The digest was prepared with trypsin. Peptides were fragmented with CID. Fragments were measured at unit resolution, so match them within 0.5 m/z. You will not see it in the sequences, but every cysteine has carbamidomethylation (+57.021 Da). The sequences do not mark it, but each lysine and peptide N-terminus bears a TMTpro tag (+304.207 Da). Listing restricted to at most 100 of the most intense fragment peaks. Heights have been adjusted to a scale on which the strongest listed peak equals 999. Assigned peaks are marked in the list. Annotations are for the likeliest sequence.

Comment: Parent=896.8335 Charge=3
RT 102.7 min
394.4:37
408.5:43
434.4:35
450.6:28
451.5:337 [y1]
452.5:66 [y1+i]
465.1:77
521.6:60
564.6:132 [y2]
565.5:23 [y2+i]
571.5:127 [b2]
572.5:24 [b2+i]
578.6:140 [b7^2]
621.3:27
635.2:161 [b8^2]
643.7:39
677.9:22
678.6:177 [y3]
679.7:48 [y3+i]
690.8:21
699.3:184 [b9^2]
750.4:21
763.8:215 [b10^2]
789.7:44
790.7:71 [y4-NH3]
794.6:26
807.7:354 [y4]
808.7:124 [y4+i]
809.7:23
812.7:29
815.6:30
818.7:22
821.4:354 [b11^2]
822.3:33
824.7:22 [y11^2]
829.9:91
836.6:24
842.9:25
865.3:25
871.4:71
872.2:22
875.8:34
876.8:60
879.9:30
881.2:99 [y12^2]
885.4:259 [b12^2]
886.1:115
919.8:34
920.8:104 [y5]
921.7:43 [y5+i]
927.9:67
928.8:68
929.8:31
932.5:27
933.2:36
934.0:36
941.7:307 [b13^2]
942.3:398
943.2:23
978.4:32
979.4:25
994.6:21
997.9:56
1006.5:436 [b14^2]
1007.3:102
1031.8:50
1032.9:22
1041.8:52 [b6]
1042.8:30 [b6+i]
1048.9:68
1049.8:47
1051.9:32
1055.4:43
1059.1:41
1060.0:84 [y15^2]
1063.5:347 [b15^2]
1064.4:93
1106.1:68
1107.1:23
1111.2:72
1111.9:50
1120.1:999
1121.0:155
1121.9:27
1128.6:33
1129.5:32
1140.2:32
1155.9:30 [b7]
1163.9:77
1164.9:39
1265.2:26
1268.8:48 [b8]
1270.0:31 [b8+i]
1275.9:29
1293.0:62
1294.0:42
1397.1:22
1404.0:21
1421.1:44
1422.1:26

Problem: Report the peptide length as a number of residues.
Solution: Its length is 17 residues.

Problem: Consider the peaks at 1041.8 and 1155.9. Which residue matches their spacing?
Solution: The spacing of 114.1 matches asparagine (N), whose residue mass is 114.0.

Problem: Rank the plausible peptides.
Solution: EHPFILNLQEDQIENLK (0.99)

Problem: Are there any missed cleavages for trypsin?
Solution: There are none.

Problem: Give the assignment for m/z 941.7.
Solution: m/z: 941.7 | Ion: b13^2 | Description: the first 13 residues (EHPFILNLQEDQI), charge 2+

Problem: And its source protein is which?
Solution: Probable ATP-dependent RNA helicase DDX59 (DDX59, Q5T1V6), residues 170 to 186.